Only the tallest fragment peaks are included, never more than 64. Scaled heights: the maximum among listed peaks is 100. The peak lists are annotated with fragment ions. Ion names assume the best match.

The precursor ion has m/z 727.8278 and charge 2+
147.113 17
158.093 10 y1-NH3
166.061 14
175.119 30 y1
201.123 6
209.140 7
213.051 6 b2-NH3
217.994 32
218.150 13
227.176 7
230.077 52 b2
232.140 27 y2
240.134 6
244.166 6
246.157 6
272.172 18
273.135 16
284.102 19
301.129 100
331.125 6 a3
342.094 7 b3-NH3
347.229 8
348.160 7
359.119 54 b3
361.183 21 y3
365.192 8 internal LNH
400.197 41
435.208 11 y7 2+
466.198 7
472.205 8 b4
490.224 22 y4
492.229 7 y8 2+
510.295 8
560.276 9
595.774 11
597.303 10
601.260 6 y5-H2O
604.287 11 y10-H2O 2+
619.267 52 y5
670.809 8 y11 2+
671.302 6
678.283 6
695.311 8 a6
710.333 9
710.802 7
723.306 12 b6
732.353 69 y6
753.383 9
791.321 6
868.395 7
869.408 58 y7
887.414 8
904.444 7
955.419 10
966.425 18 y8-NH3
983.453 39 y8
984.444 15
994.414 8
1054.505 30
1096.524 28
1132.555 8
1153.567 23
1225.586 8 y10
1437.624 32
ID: NDELNHLEEEGR
Match probability: 0.99
Molecular formula: C58H91N19O25; Calculated mass: 1453.6433 Da; Error: -1.6 ppm; Bonds covered: 11 of 11; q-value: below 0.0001; From protein: E3 ubiquitin-protein ligase RNF213 (RNF213, Q63HN8); Neutral mass: 1453.641 Da; Residues whose order the peaks leave open: none

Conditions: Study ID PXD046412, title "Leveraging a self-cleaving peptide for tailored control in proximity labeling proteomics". Source species: Homo sapiens. Conditions of this sample: material: cells; extract: streptavidin pull-down of biotinylated proteins. Digestion: trypsin. Source instrument: Q Exactive HF. These are deconvoluted peaks, so an ion of higher charge, the precursor included, can appear at its 1+ m/z.